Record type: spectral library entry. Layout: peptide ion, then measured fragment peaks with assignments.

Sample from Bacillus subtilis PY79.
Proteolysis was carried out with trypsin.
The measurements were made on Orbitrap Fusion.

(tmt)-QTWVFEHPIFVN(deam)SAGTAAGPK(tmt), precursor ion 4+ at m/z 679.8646
110.071	262	immonium H
115.087	41	internal AA-CO
120.081	117	immonium F
136.076	58	?
141.066	29	internal SA-H2O
143.082	45	internal AA
155.082	31	internal GP
159.076	30	internal SA
159.092	50	immonium W
173.092	28	internal TA
175.119	22	?
176.160	44	?
178.237	44	?
181.084	26	?
183.149	88	internal PI-CO
184.108	34	?
188.160	29	?
200.103	22	internal AAG
209.079	19	?
211.144	84	internal PI
212.103	73	?
219.149	21	?
228.135	21	?
230.170	388	tag ion
248.181	289	?
256.166	23	?
259.123	23	?
259.270	999	?
314.171	30	?
315.259	34	?
325.163	37	?
330.272	20	?
342.201	21	?
343.255	22	?
358.213	54	internal PIF
376.276	621	y1
401.272	25	?
457.244	25	?
457.280	25	internal PIFV
459.278	37	b2
473.240	21	?
473.330	759	y2
489.361	141	?
512.340	27	y3-H2O
529.349	20	?
530.351	585	y3
560.398	94	?
565.304	40	y19⁴⁺
565.819	59	?
572.310	40	internal PIFVN(deam)
601.389	310	y4
606.315	23	?
628.330	50	b3-NH3
645.358	104	b3
664.617	20	?
672.425	48	y5
673.482	65	?
674.885	24	?
722.912	22	y13-H2O²⁺
725.392	19	?
743.908	64	?
744.420	241	b4
744.516	26	?
749.476	105	?
794.446	26	?
799.399	22	?
801.542	92	?
816.456	22	?
820.515	39	?
830.497	28	y7
832.602	19	?
891.494	106	b5
903.591	38	?
935.987	30	?
937.452	19	?
940.489	28	?
947.474	38	?
957.593	22	?
990.628	42	?
992.544	53	a6
1014.514	28	b16-NH3²⁺
1020.538	468	b6
1129.602	85	y19²⁺
1137.539	21	?
1157.598	682	b7
1201.743	33	?
1202.731	47	?
1254.649	118	b8
1287.759	34	?
1316.926	56	?
1339.739	175	a9
1367.734	343	b9
1514.802	380	b10
1613.872	241	b11
1728.898	359	b12
1788.936	48	?
1797.919	173	b13-H2O
1798.922	269	b13-H2O+i
1815.931	166	b13
1945.013	89	?
Confidence: 0.90

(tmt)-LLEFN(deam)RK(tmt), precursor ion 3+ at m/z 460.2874
102.055	22	immonium E
110.072	77	?
120.081	110	immonium F
136.076	69	?
157.134	14	?
175.119	46	?
176.160	46	?
178.230	19	?
185.093	13	?
188.160	46	?
213.088	23	?
219.656	29	?
229.168	18	?
230.171	551	tag ion
243.135	15	?
248.182	96	?
257.172	15	?
259.266	999	?
290.147	15	?
301.245	39	?
313.245	28	?
315.178	13	?
315.201	16	?
315.260	86	a1
315.694	18	y3-NH3²⁺
329.240	94	?
329.756	21	?
330.271	20	?
331.219	23	?
357.226	23	?
359.214	90	?
374.252	25	?
376.277	257	y1
386.262	42	?
410.786	14	?
411.288	71	?
416.236	14	?
428.345	22	a2
429.304	18	?
432.267	48	?
437.216	19	?
438.305	31	?
442.314	27	?
447.314	13	?
456.340	141	b2
466.299	301	?
473.294	31	?
473.331	27	?
489.362	123	?
490.278	15	?
513.336	14	?
515.352	90	y2-NH3
528.372	24	?
532.379	194	y2
537.373	22	?
557.388	51	a3
558.346	246	?
565.368	65	?
585.383	221	b3
601.400	64	?
604.389	91	?
614.344	21	?
629.420	22	?
630.379	73	y3-NH3
636.343	14	?
647.406	119	y3
657.416	83	?
663.435	21	?
679.344	13	?
685.503	240	?
692.384	33	?
701.442	107	?
704.456	17	a4
732.452	33	b4
749.477	39	?
750.463	81	?
763.507	22	?
775.473	12	?
777.448	27	y4-NH3
794.478	96	y4
801.450	14	?
847.478	58	b5
863.464	43	?
878.471	15	?
898.574	13	?
906.489	13	y5-NH3
919.631	58	?
991.558	16	?
1000.610	30	?
1021.591	191	?
1036.598	49	y6
1045.570	22	?
1046.571	42	?
1062.597	69	?
1064.591	69	?
1085.698	14	?
1149.687	29	?
1203.699	67	?
1220.719	221	?
1378.852	197	precursor
Confidence: 0.99

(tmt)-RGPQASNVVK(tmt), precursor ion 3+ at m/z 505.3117
176.160	11	?
186.124	14	?
202.083	18	internal SN
219.147	28	?
230.171	86	tag ion
259.270	457	?
317.219	20	?
318.216	11	?
344.250	21	?
369.245	13	?
376.277	233	y1
386.271	31	b1
415.298	20	a2
426.267	63	b2-NH3
435.293	35	?
443.293	18	b2
448.254	11	?
461.757	17	b7-H2O²⁺
462.252	25	b7-NH3²⁺
475.345	294	y2
485.330	12	?
495.324	11	?
540.347	80	b3
557.372	11	?
574.414	82	y3
584.398	25	?
623.384	16	?
640.410	96	a4
651.379	124	b4-NH3
654.405	11	?
668.406	93	b4
671.431	15	y4-NH3
688.457	62	y4
694.421	12	?
711.448	111	a5
722.416	80	b5-NH3
739.442	46	b5
758.464	12	y5-NH3
775.489	54	y5
791.438	23	?
798.479	96	a6
808.464	28	b6-H2O
809.449	31	b6-NH3
826.474	110	b6
843.502	25	?
846.526	30	y6
869.517	27	?
895.499	14	?
912.522	128	a7
923.492	68	b7-NH3
940.517	517	b7
994.566	26	?
1011.591	246	a8
1022.561	17	b8-NH3
1039.586	162	b8
1093.634	14	?
1110.658	67	y9-H2O
1128.657	10	y9
1138.653	82	b9
1156.668	45	?
1180.647	17	?
1182.641	10	?
1197.671	58	?
1199.665	55	?
1284.761	27	?
1326.773	11	?
1338.775	93	?
1355.794	354	?
1383.791	11	?
1496.901	129	?
1513.924	999	precursor
Confidence: 0.99

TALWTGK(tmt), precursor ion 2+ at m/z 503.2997
110.071	16	?
120.081	23	?
132.081	32	?
141.102	90	?
145.097	249	a2
157.133	15	?
159.092	346	immonium W
170.060	18	?
173.092	370	b2
175.119	35	?
176.160	23	?
187.087	37	?
188.160	16	?
201.134	15	?
230.170	186	tag ion
239.155	11	?
241.155	31	?
243.113	11	?
246.156	20	?
248.181	45	?
250.656	12	?
256.129	17	?
259.262	329	?
259.274	367	?
260.140	13	internal WT-CO
268.166	14	b3-H2O
271.108	16	?
286.177	77	b3
288.135	19	internal WT
289.162	13	?
293.182	16	?
300.171	52	internal LW
314.150	16	?
343.724	14	?
376.219	14	?
376.276	172	y1
395.730	14	?
433.298	594	y2
438.744	10	?
440.308	11	?
446.245	37	?
454.735	18	?
460.921	151	?
461.256	10	?
472.256	30	b4
482.253	17	?
483.246	14	?
490.320	43	?
509.285	15	?
512.765	17	?
516.336	39	y3-H2O
534.346	999	y3
541.300	14	?
543.344	113	?
544.331	49	?
573.303	11	b5
573.358	86	?
574.342	18	?
585.358	18	?
589.351	13	?
612.314	22	b6-H2O
633.373	37	?
657.874	12	?
659.372	12	?
675.403	24	?
676.397	10	?
679.887	42	?
685.388	64	?
686.440	26	?
702.415	46	y4-H2O
703.405	72	y4-NH3
720.426	393	y4
803.502	10	?
818.447	22	?
830.426	19	?
833.510	40	y5
847.445	43	?
1178.592	24	?
1222.617	126	?
Confidence: 0.95